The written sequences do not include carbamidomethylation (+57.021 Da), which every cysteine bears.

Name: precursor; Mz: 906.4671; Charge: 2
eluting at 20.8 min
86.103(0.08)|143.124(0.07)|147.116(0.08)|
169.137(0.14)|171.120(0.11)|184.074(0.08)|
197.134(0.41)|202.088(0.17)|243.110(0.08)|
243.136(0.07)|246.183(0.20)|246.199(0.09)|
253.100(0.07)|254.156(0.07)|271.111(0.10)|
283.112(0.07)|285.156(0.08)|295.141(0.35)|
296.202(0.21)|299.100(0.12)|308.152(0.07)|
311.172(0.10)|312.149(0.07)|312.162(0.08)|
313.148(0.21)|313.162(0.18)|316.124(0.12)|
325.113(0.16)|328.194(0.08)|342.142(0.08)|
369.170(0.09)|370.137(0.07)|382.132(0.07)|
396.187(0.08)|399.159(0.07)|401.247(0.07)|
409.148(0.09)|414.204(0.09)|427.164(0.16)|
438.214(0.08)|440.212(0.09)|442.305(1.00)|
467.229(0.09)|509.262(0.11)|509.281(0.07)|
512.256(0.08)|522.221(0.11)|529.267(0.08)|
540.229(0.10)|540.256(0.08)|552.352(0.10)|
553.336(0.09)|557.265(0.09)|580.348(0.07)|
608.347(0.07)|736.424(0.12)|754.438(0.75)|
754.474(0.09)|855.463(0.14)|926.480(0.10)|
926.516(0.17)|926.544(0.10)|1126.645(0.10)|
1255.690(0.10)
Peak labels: 147.116 [y(1)+]; 246.183 [y(2)+]; 442.305 [y(4)+]; 754.438 [y(7)+]; 855.463 [y(8)+]; 926.544 [y(9)+]; 1126.645 [y(11)+]; 1255.690 [y(12)+]; 202.088 [b(2)+]; 316.124 [b(4)+]; 557.265 [b(7)+]; 553.336 [y(5)-NH3+]; 736.424 [y(7)-H2O+]; 184.074 [b(2)-H2O+]; 299.100 [b(4)-NH3+]; 370.137 [b(5)-NH3+]; 427.164 [b(6)-NH3+]; 540.229 [b(7)-NH3+]; 529.267 [a(7)+]; 243.110 [int. GGAG]; 243.136 [int. LE]; 295.141 [int. PSQ-H2O]; 296.202 [int. PVV]; 313.148 [int. PSQ]; 414.204 [int. TPSQ]; 608.347 [int. PSQPVV]
Proposed sequence: NSGGAGLESIATPSQPVVK (confident)
Elemental formula: C77H130N22O28 | Precursor error: -12.6 ppm | Bonds covered: 10 of 18 | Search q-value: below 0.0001 | Protein's organism: Helicobacter pylori | Precursor neutral mass: 1810.920 Da | Residues whose order the peaks leave open: N1-S2, A5-L7, S9-I10, P13-Q15, P16-V17

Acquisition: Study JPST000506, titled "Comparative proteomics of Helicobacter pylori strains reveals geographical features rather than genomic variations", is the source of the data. The proteins underwent trypsin digestion.